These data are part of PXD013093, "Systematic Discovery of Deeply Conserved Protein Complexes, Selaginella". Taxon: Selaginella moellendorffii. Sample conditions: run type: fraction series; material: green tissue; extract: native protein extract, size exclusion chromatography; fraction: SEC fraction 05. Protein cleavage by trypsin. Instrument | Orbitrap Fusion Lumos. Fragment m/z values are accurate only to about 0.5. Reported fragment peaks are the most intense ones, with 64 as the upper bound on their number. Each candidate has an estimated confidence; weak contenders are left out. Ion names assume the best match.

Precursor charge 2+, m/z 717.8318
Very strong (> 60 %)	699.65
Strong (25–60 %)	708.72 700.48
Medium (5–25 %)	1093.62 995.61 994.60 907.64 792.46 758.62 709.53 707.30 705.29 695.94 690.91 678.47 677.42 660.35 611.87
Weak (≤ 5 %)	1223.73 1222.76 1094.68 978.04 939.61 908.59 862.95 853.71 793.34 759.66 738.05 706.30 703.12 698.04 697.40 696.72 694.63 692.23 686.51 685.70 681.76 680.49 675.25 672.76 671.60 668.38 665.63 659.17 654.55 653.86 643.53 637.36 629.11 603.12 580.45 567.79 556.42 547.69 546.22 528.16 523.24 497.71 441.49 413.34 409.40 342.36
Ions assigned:
y_3 +SM[Oxidation]R	409.40
y_5 +GN	580.45
y_6 +P	677.42
y_7 +D	792.46
y_8 +D	907.64
y_9 +S	994.60
y_10 +V	1093.62
y_11 +E	1222.76
y_11++	611.87
b_3 +IVE	342.36
b_4 +V	441.49
b_6 +SD	643.53
b_7 +D	758.62
p-H2O++	708.72
y_6 M+1	678.47
b_7 M+1	759.66
y_7 M+1	793.34
y_8 M+1	908.59
y_9 M+1	995.61
y_10 M+1	1094.68
y_11 M+1	1223.73
Peptide matches:
1. IVEVSDDPGNSM[Oxidation]R, secure
Mods: oxidation on M12; Theoretical neutral mass: 1433.6457 Da; Mass error: +2.4 ppm; Intensity explained: 38%; Backbone bonds with an ion: 8 of 12; Source protein: Glycosyltransferase (SELMODRAFT_84423, D8R4R9); Position in protein: 68-80; Species: Selaginella moellendorffii; Stretches of unproven order: I1-V2, G9-N10, S11-R13